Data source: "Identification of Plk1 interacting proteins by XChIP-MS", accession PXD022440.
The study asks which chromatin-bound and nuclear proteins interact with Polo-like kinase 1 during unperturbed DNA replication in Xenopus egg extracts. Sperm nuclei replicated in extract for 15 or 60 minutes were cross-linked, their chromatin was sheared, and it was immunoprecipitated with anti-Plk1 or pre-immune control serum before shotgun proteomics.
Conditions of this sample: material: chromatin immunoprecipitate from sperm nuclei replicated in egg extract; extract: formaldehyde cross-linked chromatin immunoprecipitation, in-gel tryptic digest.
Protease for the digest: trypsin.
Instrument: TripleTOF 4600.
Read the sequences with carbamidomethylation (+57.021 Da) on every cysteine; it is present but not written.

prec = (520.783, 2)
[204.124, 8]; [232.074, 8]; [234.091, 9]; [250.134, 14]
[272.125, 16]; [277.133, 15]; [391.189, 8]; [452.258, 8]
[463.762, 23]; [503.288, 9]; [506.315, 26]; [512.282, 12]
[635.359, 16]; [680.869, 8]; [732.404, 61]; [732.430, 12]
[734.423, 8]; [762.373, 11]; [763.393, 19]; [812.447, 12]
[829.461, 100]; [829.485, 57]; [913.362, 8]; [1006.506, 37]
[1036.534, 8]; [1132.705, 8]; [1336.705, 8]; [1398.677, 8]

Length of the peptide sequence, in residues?
Its length is 9 residues.

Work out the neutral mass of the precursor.
1039.551 Da, where the mass equals 2 times (m/z − 1.00728).

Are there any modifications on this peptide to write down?
No, there is none to report.

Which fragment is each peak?
y7 829.46 | y6 732.40 | y4 506.32 | y8^2 463.76 | y5 635.36 | y7-NH3 812.45

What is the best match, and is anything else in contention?
NPPPEFLAR [99%]